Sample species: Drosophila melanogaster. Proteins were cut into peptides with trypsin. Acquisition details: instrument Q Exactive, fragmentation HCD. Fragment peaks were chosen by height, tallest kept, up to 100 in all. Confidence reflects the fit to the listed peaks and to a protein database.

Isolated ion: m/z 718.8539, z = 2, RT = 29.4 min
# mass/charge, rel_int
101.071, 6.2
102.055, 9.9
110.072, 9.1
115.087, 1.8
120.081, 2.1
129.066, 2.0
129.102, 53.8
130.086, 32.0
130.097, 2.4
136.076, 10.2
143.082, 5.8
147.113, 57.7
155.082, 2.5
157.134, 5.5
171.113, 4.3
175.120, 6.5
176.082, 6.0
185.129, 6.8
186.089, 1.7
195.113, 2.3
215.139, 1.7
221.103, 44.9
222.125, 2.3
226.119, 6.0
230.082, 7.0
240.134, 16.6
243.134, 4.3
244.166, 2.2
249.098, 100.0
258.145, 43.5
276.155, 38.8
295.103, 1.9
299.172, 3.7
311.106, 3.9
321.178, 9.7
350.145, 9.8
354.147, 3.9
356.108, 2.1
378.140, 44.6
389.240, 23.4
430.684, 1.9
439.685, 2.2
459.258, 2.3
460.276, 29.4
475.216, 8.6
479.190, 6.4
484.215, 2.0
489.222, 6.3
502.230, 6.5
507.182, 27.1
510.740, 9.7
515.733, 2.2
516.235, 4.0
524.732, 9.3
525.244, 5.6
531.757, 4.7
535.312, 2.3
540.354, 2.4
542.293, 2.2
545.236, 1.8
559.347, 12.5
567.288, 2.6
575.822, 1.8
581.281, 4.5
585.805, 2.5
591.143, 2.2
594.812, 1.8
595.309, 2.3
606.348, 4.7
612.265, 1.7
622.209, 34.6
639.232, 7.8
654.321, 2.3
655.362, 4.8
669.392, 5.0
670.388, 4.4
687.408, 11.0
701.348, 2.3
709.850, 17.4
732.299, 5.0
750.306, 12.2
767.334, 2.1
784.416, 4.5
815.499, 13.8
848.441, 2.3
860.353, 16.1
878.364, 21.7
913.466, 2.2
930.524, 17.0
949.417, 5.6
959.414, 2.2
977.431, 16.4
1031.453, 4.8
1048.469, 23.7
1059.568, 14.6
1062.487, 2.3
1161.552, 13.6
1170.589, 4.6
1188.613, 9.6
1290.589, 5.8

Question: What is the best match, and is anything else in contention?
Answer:
#1 [Gln->pyro-Glu]-QHEEDKQVALEK (confidence 99%)

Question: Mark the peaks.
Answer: Imm-Q 101.071, Imm-E 102.055, Imm-H 110.072, y1-H2O 129.102, y1-NH3 130.086, y1 147.113, internal AL-CO 157.134, internal VA 171.113, internal AL 185.129, internal LE-CO 215.139, a2 221.103, internal LE 243.134, b2 249.098, y2-H2O 258.145, y2 276.155, internal QVA 299.172, a3 350.145, b3 378.140, y3 389.240, b7-H2O++ 430.684, b7++ 439.685, y4 460.276, a4 479.190, b8++ 489.222, b4 507.182, b9-H2O++ 515.733, y5 559.347, b10++ 581.281, y10-H2O++ 585.805, y10++ 594.812, y10++ M+1 595.309, b5 622.209, y6-H2O 669.392, y6 687.408, parent-H2O++ 709.850, b6-H2O 732.299, b6 750.306, y7 815.499, b7-H2O 860.353, b7 878.364, y8 930.524, b8-H2O 959.414, b8 977.431, b9 1048.469, y9 1059.568, b10 1161.552, y10-H2O 1170.589, y10 1188.613, b11 1290.589

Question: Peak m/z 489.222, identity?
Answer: m/z: 489.222 | Ion: b8++ | Description: the first 8 residues (QHEEDKQV), charge 2+

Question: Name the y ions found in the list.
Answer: y1, y2, y3, y4, y5, y6, y7, y8, y9 and y10.

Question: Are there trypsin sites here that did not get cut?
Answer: 1, after K6.